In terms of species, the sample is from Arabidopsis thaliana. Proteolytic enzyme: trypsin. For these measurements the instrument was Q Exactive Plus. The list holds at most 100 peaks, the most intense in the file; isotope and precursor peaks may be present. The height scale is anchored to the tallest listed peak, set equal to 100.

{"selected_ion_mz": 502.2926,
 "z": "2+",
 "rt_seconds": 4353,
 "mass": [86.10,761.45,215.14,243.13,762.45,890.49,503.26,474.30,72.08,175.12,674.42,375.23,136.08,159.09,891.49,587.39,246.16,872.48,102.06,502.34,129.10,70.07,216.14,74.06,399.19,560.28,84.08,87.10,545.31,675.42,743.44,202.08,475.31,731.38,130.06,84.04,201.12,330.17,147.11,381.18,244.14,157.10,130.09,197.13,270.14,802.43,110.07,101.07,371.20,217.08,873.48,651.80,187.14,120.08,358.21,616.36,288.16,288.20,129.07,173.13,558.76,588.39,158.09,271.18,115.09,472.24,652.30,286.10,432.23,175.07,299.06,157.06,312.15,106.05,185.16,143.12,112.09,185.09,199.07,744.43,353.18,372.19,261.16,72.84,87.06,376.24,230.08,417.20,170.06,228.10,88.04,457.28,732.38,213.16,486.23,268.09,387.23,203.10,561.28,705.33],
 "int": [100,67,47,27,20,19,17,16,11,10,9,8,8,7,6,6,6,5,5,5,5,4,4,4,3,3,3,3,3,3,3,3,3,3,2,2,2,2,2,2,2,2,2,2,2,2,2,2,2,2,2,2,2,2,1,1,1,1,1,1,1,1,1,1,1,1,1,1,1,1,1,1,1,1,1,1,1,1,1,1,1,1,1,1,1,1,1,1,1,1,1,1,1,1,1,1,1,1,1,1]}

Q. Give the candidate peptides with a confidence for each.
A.
  IESSIVSIR [99%]

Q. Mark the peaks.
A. 175.12 y1; 288.20 y2; 375.23 y3; 474.30 y4; 587.39 y5; 674.42 y6; 761.45 y7; 890.49 y8; 243.13 b2; 330.17 b3; 417.20 b4; 158.09 y1-NH3; 271.18 y2-NH3; 358.21 y3-NH3; 457.28 y4-NH3; 743.44 y7-H2O; 744.43 y7-NH3; 872.48 y8-H2O; 312.15 b3-H2O; 399.19 b4-H2O; 215.14 a2; 157.06 internal SS-H2O; 173.13 internal SI-CO; 175.07 internal SS; 185.16 internal IV-CO; 199.07 internal ES-H2O; 201.12 internal SI; 213.16 internal IV; 217.08 internal ES; 270.14 internal SSI-H2O; 288.16 internal SSI; 387.23 internal SSIV; 72.08 V immonium; 84.04 E-H2O immonium; 86.10 L/I immonium; 102.06 E immonium; 112.09 R-NH3 immonium; 87.10 L/I immonium 13C; 216.14 a2 13C; 244.14 b2 13C; 376.24 y3 13C; 475.31 y4 13C; 588.39 y5 13C; 675.42 y6 13C; 762.45 y7 13C; 873.48 y8-H2O 13C; 891.49 y8 13C

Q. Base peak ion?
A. The peak at m/z 86.10 is the ion L/I immonium, which here means the immonium ion of leucine or isoleucine.

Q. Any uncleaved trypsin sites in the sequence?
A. Zero missed sites.